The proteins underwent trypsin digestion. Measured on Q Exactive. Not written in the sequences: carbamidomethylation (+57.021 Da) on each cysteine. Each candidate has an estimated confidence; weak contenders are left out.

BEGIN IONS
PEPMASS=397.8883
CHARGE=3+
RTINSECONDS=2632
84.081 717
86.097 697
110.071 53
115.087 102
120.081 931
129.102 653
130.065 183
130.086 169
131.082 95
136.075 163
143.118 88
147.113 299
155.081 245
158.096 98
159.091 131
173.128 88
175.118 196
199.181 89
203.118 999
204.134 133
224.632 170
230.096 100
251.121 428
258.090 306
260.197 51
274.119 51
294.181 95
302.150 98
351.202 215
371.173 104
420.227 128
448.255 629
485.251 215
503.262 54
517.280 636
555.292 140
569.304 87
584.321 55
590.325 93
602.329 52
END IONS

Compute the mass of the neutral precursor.
1190.643 Da, calculated as (m/z − 1.00728) × 3.

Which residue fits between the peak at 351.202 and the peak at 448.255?
With a residue mass of 97.053, proline (P) matches the gap of 97.053.

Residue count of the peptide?
Residue count: 11.

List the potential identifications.
KSWTVAAPGFK
Reliability: secure

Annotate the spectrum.
84.08,imm(K-NH3)
120.08,imm(F)
129.10,y1-H2O
130.09,y1-NH3
147.11,y1
159.09,imm(W)
224.63,y4 2+
294.18,y2
302.15,int. PGF
351.20,y3
448.26,y4
485.25,b4-H2O
503.26,b4
584.32,b5-H2O
590.33,y6
602.33,b5